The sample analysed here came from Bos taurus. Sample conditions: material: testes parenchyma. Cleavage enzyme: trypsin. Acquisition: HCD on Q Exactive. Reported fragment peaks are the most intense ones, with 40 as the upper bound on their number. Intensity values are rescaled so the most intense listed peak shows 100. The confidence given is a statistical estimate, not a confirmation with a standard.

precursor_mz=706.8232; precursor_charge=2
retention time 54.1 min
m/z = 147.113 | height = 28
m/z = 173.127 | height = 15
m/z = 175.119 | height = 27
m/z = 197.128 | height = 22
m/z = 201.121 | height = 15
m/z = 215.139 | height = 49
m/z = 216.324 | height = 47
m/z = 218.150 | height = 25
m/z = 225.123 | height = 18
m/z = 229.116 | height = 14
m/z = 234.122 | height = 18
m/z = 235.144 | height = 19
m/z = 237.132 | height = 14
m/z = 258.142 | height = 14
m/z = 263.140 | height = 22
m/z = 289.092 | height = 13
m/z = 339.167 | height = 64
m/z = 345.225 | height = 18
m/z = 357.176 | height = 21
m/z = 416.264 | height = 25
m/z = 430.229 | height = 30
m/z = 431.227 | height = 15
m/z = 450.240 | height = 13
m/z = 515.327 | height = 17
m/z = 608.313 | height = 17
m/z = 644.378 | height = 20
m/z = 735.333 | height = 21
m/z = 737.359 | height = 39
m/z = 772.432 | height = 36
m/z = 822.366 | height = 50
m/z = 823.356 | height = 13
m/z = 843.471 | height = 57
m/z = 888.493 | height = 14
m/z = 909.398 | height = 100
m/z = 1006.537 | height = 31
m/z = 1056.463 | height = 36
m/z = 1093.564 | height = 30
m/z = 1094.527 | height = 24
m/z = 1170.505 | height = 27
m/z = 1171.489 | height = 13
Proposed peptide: ELNFSSAEQMEK
Conf.: 0.99
Also possible: none
Modifications: none
Calculated monoisotopic mass: 1411.6289 Da
Mass error: +2.1 ppm
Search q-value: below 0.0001
Protein's organism: Bos taurus
Precursor neutral mass: 1411.632 Da
What each peak is: 147.113 -> y1, 215.139 -> a2, 225.123 -> b2-H2O, 258.142 -> y2-H2O, 339.167 -> b3-H2O, 357.176 -> b3, 735.333 -> y6, 822.366 -> y7, 909.398 -> y8, 1056.463 -> y9, 1170.505 -> y10
Probably mixed in: HVAAASAEC[+57.0215]QSYAQEVAGLR (3+, m/z 706.67): 175.119 -> y1, 345.225 -> y3, 515.327 -> y5, 608.313 -> b7, 737.359 -> b8, 772.432 -> y7, 843.471 -> y8, 1093.564 -> y10